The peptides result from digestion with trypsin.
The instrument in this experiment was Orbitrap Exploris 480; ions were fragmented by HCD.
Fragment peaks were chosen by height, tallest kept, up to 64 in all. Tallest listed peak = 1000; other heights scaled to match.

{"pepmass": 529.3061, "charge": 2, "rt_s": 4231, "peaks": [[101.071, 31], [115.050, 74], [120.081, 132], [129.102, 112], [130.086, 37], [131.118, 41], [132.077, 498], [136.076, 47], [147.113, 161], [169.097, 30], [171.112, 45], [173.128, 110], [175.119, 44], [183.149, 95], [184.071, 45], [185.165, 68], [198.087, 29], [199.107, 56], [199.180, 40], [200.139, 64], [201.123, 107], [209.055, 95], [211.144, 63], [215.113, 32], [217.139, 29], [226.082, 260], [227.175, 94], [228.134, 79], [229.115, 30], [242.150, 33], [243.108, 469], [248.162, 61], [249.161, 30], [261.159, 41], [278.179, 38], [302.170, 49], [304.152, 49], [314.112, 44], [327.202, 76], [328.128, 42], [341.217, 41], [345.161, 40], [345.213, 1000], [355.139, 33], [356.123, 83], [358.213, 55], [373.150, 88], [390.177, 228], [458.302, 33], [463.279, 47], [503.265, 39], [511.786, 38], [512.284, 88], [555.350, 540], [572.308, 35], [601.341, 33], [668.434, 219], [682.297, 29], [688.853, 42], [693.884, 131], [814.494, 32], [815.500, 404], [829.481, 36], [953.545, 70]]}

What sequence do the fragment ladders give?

Precursor m/z 529.3061, charge 2+, neutral mass 1056.598 Da.

y fragments, read from the C-terminus, starting with one water and one proton (19.018):
y1 147.113: +128.095 = K
y2 248.162: +101.049 = T
y3 345.213: +97.051 = P
y4 458.302: +113.089 = L/I
y5 555.350: +97.048 = P
y6 668.434: +113.084 = L/I
y7 815.500: +147.066 = F
How far from the last y ion to MH+? 242.10 = tentatively N + Q, order unknown

b ions: N-terminus first, starting mass one proton (1.007):
b2 243.108: +242.101 = tentatively N + Q, order unknown
b3 390.177: +147.069 = F
b4 503.265: +113.088 = L/I

Sequence with mass gaps: <gap 242.101>FLPLPTK. Leu and Ile weigh the same, so both are written L.

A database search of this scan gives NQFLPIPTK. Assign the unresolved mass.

Gap 242.101 -> NQ (242.102)
The peptide's calculated mass is 1056.597 Da.

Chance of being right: 99%
Fragment assignments: y1 +K = 147.11, y2 +T = 248.16, y3 +P = 345.21, y4 +I = 458.30, y5 +P = 555.35, y5^2 = 278.18, y6 +L = 668.43, y7 +F = 815.50, b2 +NQ = 243.11, b3 +F = 390.18, b4 +L = 503.27, y1-H2O = 129.10, y1-NH3 = 130.09, y3-H2O = 327.20, y8-H2O^2 = 463.28, b2-NH3 = 226.08, b3-NH3 = 373.15, a2 = 215.11, PT-CO internal = 171.11, LP-CO internal = 183.15, PT internal = 199.11, LP internal = 211.14, FL internal = 261.16, FLP internal = 358.21, imm Q = 101.07, imm F = 120.08